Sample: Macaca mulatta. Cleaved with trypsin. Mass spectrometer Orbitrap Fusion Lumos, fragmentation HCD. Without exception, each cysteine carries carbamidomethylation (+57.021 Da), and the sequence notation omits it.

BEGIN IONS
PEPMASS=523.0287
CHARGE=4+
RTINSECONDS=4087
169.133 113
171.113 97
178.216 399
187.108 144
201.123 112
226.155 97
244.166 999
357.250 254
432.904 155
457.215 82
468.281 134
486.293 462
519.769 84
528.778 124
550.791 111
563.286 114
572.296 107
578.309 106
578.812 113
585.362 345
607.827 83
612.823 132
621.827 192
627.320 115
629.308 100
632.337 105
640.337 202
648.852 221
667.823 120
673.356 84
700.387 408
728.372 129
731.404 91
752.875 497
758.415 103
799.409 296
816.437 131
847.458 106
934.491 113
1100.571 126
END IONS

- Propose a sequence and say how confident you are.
  - AVNRADTAKEVSFDVELPK (0.99)

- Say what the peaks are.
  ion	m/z
y2	244.17
y3	357.25
y4	486.29
y5	585.36
y6	700.39
y7	847.46
y8	934.49
y17 3+	640.34
y18 3+	673.36
b2	171.11
b6	627.32
b7	728.37
b8	799.41
b10 2+	528.78
b11 2+	578.31
b12 2+	621.83
b14 2+	752.88
y2-H2O	226.16
y4-H2O	468.28
b10-H2O 2+	519.77
b12-H2O 2+	612.82
internal VS	187.11
internal NRAD	457.22
b11 2+ isotope	578.81